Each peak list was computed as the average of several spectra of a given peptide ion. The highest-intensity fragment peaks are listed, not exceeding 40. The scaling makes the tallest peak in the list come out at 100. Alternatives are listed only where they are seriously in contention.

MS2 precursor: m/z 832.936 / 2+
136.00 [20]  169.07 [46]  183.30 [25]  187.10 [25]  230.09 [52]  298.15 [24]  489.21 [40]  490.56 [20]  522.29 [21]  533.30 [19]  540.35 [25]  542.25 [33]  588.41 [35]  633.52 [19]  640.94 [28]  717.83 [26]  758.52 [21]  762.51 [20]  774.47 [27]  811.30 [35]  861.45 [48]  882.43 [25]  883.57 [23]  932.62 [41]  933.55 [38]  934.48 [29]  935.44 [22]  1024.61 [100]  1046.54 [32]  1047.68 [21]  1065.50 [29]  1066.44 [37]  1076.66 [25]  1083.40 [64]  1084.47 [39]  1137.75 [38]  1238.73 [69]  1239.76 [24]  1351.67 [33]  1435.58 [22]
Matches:
1. ETPVTIYSWVAAATR	99%
Modifications: none; Calculated mass: 1663.8570 Da; Explained intensity: 32%; Cleavages seen: 8 of 14; From protein: p-hydroxybenzoic acid efflux pump subunit AaeB (aaeB, P46481); Protein positions: 302-316; Species: Escherichia coli; Residues whose order the peaks leave open: E1-T2, P3-V4, A11-R15
Marked peaks:
immonium Y: 136.00
y(5): 489.21
y(6): 588.41
y(13)++: 717.83
y(7): 774.47
y(8): 861.45
y(9): 1024.61
y(10): 1137.75
y(11): 1238.73
y(11) M+1: 1239.76

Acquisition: Sample from Escherichia coli. The data were collected using HCD fragmentation. Fragment m/z values are accurate only to about 0.5.